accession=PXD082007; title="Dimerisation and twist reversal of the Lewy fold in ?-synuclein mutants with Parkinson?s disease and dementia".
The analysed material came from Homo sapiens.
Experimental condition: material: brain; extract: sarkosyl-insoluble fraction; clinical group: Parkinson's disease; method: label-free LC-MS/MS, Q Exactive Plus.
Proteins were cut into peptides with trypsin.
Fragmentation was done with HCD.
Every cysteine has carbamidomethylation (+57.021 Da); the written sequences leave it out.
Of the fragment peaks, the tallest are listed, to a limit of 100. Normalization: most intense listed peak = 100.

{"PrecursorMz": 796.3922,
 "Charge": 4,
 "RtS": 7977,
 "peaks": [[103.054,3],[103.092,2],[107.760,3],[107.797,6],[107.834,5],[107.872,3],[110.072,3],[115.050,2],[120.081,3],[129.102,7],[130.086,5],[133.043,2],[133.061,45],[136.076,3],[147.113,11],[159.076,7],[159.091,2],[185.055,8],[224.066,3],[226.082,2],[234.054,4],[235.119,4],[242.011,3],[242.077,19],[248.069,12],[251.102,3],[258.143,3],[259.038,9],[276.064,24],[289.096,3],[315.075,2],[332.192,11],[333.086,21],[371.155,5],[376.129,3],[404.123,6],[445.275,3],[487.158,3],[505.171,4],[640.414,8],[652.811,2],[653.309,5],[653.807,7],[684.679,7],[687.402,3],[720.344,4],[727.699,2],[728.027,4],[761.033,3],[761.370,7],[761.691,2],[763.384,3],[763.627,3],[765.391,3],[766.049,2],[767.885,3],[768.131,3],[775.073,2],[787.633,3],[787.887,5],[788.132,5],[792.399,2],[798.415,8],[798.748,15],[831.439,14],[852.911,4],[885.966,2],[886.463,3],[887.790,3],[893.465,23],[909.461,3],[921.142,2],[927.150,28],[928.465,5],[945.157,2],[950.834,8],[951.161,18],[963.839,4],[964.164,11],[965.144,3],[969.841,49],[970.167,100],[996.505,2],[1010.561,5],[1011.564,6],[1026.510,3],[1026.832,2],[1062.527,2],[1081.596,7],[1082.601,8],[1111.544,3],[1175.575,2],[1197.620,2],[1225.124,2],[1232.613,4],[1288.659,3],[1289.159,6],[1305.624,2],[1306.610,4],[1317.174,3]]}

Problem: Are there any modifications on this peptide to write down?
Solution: No, none to report.

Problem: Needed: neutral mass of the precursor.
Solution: Multiplying (m/z − 1.00728) by 4 gives a neutral mass of 3181.540 Da.

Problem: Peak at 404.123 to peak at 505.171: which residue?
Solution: The residue mass of threonine (T) is 101.048, which matches the gap of 101.048.

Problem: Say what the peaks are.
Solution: 110.07 -> immonium H | 120.08 -> immonium F | 129.10 -> y1-H2O | 130.09 -> y1-NH3 | 133.04 -> immonium C(cam) | 147.11 -> y1 | 159.09 -> immonium W | 248.07 -> a2 | 258.14 -> y2-NH3 | 276.06 -> b2 | 289.10 -> int. CGA | 315.08 -> b3-H2O | 332.19 -> y3 | 333.09 -> b3 | 376.13 -> a4 | 404.12 -> b4 | 445.28 -> y4 | 487.16 -> b5-H2O | 505.17 -> b5 | 687.40 -> y6 | 727.70 -> y19^3 | 728.03 -> y19^3 iso1 | 765.39 -> y20^3 | 798.42 -> y21^3 | 798.75 -> y21^3 iso1 | 831.44 -> y22^3 | 885.97 -> y15^2 | 886.46 -> y15^2 iso1 | 893.47 -> y23^3 | 927.15 -> y24^3 | 950.83 -> y25^3 | 951.16 -> y25^3 iso1 | 969.84 -> y26^3 | 970.17 -> y26^3 iso1 | 1062.53 -> y18^2

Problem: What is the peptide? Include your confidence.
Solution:
1. DCGATWVVLGHSERRHVFGESDELIGQK	0.99